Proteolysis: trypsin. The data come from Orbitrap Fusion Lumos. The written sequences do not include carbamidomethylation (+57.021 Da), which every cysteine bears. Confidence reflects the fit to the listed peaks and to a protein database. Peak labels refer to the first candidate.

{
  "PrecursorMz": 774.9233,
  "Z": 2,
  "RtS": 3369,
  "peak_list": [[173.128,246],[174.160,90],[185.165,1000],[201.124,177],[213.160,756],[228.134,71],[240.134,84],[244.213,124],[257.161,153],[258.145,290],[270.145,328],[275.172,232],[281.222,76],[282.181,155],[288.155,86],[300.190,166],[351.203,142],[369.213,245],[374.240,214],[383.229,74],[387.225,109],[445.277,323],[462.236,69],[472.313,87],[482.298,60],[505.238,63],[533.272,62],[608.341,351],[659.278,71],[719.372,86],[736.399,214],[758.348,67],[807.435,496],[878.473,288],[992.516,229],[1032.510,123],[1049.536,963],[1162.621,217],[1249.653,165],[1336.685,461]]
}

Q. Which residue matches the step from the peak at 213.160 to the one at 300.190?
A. Subtraction gives 87.030, which matches the residue mass of serine (S) (87.032).

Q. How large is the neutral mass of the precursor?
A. First m/z − 1.00728, then × 2: 1547.832 Da.

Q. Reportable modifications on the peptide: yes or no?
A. Negative.

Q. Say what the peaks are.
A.
185.165: a2
1049.536: y10
213.160: b2
807.435: y7
1336.685: y13
608.341: y5
270.145: internal LSS-H2O
445.277: y4
258.145: y2-NH3
878.473: y8
173.128: internal LS-CO
369.213: b4-H2O
275.172: y2
992.516: y9
1162.621: y11
374.240: y3
736.399: y6
201.124: internal LS
300.190: b3
1249.653: y12
282.181: b3-H2O
257.161: y2-H2O
1032.510: y10-NH3
387.225: b4
719.372: y6-NH3
288.155: internal LSS
228.134: internal VQ
462.236: internal QYAV
482.298: b5-H2O

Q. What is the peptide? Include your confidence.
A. VLSSLGNAAQYAVQK, very strong, 99%

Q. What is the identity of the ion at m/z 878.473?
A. The m/z 878.473 peak is y8, meaning the last 8 residues (AAQYAVQK), charge 1+.

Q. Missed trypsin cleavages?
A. No missed cleavages.

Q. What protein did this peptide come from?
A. AP-2 complex subunit alpha (EHI_153240, A0A8U0WPD3), residues 456 to 470.